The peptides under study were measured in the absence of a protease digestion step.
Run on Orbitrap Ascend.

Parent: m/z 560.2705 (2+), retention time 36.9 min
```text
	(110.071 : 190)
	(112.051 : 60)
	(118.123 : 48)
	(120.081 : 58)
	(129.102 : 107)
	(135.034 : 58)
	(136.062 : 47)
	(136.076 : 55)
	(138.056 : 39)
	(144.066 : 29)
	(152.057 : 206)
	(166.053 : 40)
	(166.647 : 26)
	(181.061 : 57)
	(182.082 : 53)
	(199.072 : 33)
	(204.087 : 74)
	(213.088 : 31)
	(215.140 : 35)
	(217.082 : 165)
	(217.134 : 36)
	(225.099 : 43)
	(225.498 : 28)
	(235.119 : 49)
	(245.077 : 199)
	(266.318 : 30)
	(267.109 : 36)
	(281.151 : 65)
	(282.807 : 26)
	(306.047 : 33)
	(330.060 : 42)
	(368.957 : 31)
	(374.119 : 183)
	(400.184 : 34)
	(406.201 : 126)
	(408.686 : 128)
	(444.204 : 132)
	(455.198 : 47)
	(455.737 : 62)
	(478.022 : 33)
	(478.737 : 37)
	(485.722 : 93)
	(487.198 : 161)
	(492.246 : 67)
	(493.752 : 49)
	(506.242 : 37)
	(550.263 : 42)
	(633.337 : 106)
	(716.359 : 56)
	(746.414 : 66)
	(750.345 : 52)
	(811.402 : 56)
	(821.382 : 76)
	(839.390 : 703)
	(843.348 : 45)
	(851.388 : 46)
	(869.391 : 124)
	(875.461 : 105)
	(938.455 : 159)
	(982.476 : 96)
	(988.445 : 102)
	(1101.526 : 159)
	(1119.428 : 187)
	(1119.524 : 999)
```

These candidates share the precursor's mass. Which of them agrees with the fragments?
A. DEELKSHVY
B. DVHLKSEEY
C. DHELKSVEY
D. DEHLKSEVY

Candidate A: DEELKSHVY. How many b and y ions does each candidate match? 10 for A, 2 for B, 2 for C and 6 for D.

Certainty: firm
Ion assignments:
mz,ion
182.082,y1
281.151,y2
633.337,y5
746.414,y6
875.461,y7
245.077,b2
374.119,b3
487.198,b4
839.390,b7
938.455,b8
493.752,y8-H2O++
821.382,b7-H2O
217.082,a2
1119.524,p
110.071,imm H
136.076,imm Y